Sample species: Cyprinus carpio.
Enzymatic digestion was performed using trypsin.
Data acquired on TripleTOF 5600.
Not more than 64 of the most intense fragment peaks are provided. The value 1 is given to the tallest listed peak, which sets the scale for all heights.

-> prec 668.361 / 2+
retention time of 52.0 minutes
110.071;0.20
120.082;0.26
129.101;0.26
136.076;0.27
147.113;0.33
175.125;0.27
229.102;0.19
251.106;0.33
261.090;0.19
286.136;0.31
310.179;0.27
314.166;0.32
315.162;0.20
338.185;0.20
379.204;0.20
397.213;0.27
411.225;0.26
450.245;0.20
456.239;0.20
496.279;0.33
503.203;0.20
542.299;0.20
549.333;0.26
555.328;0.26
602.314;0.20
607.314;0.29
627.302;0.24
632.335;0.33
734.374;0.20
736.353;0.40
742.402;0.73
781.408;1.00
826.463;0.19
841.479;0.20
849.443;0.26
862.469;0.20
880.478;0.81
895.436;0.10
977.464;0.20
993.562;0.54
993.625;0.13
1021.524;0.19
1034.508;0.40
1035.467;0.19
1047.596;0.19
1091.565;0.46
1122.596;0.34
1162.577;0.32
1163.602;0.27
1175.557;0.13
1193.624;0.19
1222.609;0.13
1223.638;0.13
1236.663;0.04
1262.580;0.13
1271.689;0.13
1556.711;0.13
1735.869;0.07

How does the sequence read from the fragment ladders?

The neutral mass is 1334.707 Da for the 2+ precursor at m/z 668.361.

Series: y; read from: C-terminus; start: water plus a proton (19.018):
y1 147.113: +128.095 = K
y2 310.179: +163.066 = Y
y3 397.213: +87.034 = S
y4 496.279: +99.066 = V
y 781.408: +285.129 = perhaps E + R, or V + W (order unknown)
y 880.478: +99.070 = V
y 993.562: +113.084 = L/I
y 1122.596: +129.034 = E
y 1193.624: +71.028 = A
From the end of the y ladder to the whole peptide (MH+): 142.09 = perhaps A + A

So far the sequence reads (142.09 Da)AELV(285.129 Da)VSYK, with masses in place of the unread parts. Each L may be isoleucine.

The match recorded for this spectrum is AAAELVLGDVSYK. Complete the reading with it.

142.09 = AA (calculated 142.074)
285.129 = LGD (calculated 285.132)
Total: 1334.708 Da calculated, 1334.707 Da from the precursor.

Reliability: very high
Annotated peaks: y1-H2O = 129.101; Y immonium = 136.076; y1 = 147.113; y2 = 310.179; y3-H2O = 379.204; y3 = 397.213; b5 = 456.239; y4 = 496.279; y7 = 781.408; y8-H2O = 862.469; y8 = 880.478; y9 = 993.562; y10 = 1122.596; y11 = 1193.624